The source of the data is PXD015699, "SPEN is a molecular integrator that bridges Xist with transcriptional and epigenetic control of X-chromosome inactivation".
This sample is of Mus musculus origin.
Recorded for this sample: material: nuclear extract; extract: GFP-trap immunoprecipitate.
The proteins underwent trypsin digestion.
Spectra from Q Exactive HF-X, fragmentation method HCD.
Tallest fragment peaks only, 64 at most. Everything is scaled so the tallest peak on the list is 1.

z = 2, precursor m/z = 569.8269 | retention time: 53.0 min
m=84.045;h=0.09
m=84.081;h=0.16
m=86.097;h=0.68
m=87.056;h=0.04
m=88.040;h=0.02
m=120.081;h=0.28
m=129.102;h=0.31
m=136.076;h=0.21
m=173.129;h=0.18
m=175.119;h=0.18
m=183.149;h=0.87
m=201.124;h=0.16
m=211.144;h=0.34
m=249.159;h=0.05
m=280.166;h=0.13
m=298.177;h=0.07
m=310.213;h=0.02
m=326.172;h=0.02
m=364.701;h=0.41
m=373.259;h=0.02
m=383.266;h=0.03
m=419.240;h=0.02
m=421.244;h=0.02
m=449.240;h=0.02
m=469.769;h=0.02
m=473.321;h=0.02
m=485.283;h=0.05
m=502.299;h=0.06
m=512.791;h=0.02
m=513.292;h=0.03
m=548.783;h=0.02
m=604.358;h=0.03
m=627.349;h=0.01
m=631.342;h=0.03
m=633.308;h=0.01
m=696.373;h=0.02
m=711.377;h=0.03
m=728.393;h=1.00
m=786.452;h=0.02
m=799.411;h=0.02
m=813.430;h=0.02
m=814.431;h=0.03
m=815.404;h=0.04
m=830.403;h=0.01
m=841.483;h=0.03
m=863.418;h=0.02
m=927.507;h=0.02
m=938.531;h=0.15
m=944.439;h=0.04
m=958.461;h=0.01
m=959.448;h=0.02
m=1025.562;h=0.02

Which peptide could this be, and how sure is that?
LSPIPEEVVR
Chance of being right: 99%
Alternative assignments: none

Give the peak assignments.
{"imm(E-H2O)": 84.045, "imm(L/I)": 86.097, "a2": 173.129, "y1": 175.119, "int. PI-CO": 183.149, "b2": 201.124, "int. PI": 211.144, "b3-H2O": 280.166, "b3": 298.177, "y6 2+": 364.701, "y3": 373.259, "y7 2+": 421.244, "y8 2+": 469.769, "y4": 502.299, "y9 2+": 513.292, "y5": 631.342, "y6": 728.393, "y7": 841.483, "y8": 938.531, "y9": 1025.562}